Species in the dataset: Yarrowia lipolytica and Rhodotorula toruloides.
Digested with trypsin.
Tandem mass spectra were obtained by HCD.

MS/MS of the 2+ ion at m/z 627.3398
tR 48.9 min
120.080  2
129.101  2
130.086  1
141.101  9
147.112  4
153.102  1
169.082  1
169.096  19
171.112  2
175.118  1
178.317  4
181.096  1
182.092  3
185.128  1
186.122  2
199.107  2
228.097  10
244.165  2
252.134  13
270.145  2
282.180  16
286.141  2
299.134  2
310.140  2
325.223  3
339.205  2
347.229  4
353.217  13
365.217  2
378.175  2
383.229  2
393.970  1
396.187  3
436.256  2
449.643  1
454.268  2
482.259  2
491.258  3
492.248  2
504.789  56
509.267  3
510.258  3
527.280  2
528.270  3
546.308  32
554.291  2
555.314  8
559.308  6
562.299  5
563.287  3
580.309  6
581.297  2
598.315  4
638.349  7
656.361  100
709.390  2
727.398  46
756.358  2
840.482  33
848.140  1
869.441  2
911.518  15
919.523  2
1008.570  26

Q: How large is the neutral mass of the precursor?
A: First m/z − 1.00728, then × 2: 1252.665 Da.

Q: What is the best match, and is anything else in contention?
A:
* GSTPALAPPDSLK (99%)

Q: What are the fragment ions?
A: 129.101 y1-H2O; 130.086 y1-NH3; 141.101 internal PA-CO; 147.112 y1; 169.096 internal PA; 171.112 internal TP-CO; 181.096 internal TP-H2O; 185.128 internal AL; 199.107 internal TP; 228.097 b3-H2O; 252.134 internal TPA-H2O; 270.145 internal TPA; 282.180 internal PAL; 286.141 internal STP; 310.140 internal PPD; 347.229 y3; 353.217 internal PALA; 383.229 internal TPAL; 396.187 b5-H2O; 504.789 y10^2+; 509.267 b6-H2O; 510.258 internal PPDSL; 527.280 b6; 546.308 y11-H2O^2+; 555.314 y11^2+; 559.308 y5; 580.309 b7-H2O; 598.315 b7; 638.349 y6-H2O; 656.361 y6; 709.390 y7-H2O; 727.398 y7; 840.482 y8; 911.518 y9; 1008.570 y10

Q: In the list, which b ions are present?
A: b6 and b7.